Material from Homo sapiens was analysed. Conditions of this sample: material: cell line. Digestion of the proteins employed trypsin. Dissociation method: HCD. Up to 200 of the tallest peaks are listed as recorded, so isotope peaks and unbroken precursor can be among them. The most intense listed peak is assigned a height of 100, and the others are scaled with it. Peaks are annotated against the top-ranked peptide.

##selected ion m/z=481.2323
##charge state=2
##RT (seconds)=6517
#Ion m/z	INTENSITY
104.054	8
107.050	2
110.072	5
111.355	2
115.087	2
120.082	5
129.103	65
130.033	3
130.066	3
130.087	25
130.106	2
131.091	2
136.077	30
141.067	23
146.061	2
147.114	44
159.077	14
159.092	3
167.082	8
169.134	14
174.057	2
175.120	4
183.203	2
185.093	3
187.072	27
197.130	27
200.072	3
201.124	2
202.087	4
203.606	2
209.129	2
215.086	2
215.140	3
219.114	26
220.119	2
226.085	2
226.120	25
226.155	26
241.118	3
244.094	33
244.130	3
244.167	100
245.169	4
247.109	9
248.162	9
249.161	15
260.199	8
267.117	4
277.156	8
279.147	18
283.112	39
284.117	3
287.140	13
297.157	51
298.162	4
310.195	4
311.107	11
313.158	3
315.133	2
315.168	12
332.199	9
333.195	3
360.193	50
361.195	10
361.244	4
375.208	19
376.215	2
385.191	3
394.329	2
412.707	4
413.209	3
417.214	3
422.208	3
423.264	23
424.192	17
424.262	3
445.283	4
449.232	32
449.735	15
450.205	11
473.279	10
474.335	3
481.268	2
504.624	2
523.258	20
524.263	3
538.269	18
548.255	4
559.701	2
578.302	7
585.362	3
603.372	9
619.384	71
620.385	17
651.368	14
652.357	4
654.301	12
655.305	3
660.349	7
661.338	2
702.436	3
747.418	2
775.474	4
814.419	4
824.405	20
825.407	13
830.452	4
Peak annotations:
ion	m/z
y_2	244.167
y_1-H2O	129.103
b_3-CH4SO	360.193
y_1	147.114
a_2	283.112
prec-CH4SO 2+	449.232
imm. Y	136.077
y_2-H2O	226.155
y_1-NH3	130.087
b_4-CH4SO	523.258
y_3	375.208
y_4	538.269
b_3	424.192
prec-CH4SO 2+ isotope	449.735
b_5-CH4SO	654.301
b_2	311.107
b_3-CH4SO isotope	361.195
b_2-CH4SO	247.109
imm. M	104.054
y_6	814.419
y_2 isotope	245.169
b_5-CH4SO isotope	655.305
a_2 isotope	284.117
b_4-CH4SO isotope	524.263
y_1-NH3 isotope	131.091
y_3 isotope	376.215
Best match: M[Oxidation]YLYMPK
Match confidence: 99%
Modifications: oxidation on M1
Calculated monoisotopic mass: 960.4449 Da
Backbone bonds with an ion: 6 of 6
Protein: Epidermal retinol dehydrogenase 2 (SDR16C5, Q8N3Y7)
Protein positions: 263-269
Stretches of unproven order: none